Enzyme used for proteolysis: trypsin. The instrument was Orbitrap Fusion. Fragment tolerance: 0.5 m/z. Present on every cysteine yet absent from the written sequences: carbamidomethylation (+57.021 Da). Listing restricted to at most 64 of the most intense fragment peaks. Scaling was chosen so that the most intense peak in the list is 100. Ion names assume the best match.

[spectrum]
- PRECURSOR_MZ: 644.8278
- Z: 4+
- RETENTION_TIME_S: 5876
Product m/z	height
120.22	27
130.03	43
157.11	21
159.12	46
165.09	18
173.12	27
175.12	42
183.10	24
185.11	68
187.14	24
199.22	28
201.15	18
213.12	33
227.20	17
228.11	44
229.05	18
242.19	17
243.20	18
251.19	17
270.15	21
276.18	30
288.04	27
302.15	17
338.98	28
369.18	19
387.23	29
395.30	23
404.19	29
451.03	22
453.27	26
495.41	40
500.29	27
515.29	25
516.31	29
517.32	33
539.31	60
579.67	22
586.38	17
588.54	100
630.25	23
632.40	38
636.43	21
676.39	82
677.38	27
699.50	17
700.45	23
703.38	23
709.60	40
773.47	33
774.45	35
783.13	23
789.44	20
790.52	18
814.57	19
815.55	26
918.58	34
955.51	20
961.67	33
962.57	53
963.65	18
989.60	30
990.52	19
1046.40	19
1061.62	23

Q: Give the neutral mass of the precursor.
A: The expression (m/z − 1.00728) × 4 evaluates to 2575.282 Da.

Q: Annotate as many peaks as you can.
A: 175.12 y1 | 213.12 y3++ | 539.31 y5 | 270.15 y5++ | 676.39 y6 | 789.44 y7 | 395.30 y7++ | 918.58 y8 | 989.60 y9 | 495.41 y9++ | 588.54 y10++ | 709.60 y12++ | 276.18 b2 | 404.19 b3 | 517.32 b4 | 630.25 b5 | 1046.40 b9 | 387.23 b3-NH3 | 500.29 b4-NH3 | 159.12 imm. W | 677.38 y6 13C | 990.52 y9 13C

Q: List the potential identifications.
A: FQQLIDDGELLEWAEIHGGLHR
ID confidence: confident